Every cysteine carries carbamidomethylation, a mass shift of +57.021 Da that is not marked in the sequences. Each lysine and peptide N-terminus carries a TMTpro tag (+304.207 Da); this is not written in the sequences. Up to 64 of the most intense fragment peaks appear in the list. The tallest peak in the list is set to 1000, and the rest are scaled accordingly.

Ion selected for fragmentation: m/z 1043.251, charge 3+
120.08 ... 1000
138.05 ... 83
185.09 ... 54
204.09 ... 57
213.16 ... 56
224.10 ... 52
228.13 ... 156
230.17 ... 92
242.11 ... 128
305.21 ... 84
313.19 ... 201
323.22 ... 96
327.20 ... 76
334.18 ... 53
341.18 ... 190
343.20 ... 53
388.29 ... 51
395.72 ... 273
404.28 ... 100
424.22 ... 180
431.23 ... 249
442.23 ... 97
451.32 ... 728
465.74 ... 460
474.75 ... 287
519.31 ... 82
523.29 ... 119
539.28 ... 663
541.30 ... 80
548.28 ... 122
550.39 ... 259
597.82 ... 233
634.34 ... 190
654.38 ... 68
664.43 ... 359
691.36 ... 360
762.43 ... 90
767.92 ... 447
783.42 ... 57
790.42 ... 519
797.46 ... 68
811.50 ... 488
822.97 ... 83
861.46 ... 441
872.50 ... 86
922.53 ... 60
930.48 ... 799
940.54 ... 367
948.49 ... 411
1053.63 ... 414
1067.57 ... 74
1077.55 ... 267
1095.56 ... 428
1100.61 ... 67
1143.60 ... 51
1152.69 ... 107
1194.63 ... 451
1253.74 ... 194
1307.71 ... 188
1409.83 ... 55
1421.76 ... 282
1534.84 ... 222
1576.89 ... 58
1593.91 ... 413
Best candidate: VDDGVASFVLNLPSGVTVLEFNVK
Probability correct: 99%
Competing matches: none in contention
Modifications: only the fixed ones
Chemical formula: C131[13C]14H233N29[15N]4O42
Theoretical neutral mass: 3126.7462 Da
Explained intensity: 72%
Backbone bonds with an ion: 21 of 23
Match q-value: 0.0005
Protein match: Complement C5 (C5, P01031)
Location: 413-436
Neutral mass: 3126.731 Da
Residues whose order the peaks leave open: P13-S14, G15-V16
Fragment ions:
120.08 ... 1000 Imm-F
138.05 ... 83 unknown
185.09 ... 54 internal PS
204.09 ... 57 unknown
213.16 ... 56 internal VL
224.10 ... 52 internal PSG-18
228.13 ... 156 internal LN
230.17 ... 92 unknown
242.11 ... 128 internal PSG
305.21 ... 84 whole tag
313.19 ... 201 unknown
323.22 ... 96 unknown
327.20 ... 76 internal VLN
334.18 ... 53 internal SFV
341.18 ... 190 internal PSGV
343.20 ... 53 unknown
388.29 ... 51 unknown
395.72 ... 273 unknown
404.28 ... 100 b1
424.22 ... 180 unknown
431.23 ... 249 unknown
442.23 ... 97 internal PSGVT
451.32 ... 728 y1
465.74 ... 460 unknown
474.75 ... 287 unknown
519.31 ... 82 b2
523.29 ... 119 unknown
539.28 ... 663 unknown
541.30 ... 80 internal PSGVTV
548.28 ... 122 unknown
550.39 ... 259 y2
597.82 ... 233 unknown
634.34 ... 190 b3
654.38 ... 68 unknown
664.43 ... 359 y3
691.36 ... 360 b4
762.43 ... 90 a5
767.92 ... 447 unknown
783.42 ... 57 unknown
790.42 ... 519 b5
797.46 ... 68 y12^2+
811.50 ... 488 y4
822.97 ... 83 unknown
861.46 ... 441 b6
872.50 ... 86 unknown
922.53 ... 60 y5-18
930.48 ... 799 b7-18
940.54 ... 367 y5
948.49 ... 411 b7
1053.63 ... 414 y6
1067.57 ... 74 a8
1077.55 ... 267 b8-18
1095.56 ... 428 b8
1100.61 ... 67 unknown
1143.60 ... 51 unknown
1152.69 ... 107 y7
1194.63 ... 451 b9
1253.74 ... 194 y8
1307.71 ... 188 b10
1409.83 ... 55 y10
1421.76 ... 282 b11
1534.84 ... 222 b12
1576.89 ... 58 y12-17
1593.91 ... 413 y12

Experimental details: The biological source of the sample is Homo sapiens. Proteins were digested with trypsin. Peptides were fragmented with HCD and the spectra were recorded on Orbitrap Exploris 480.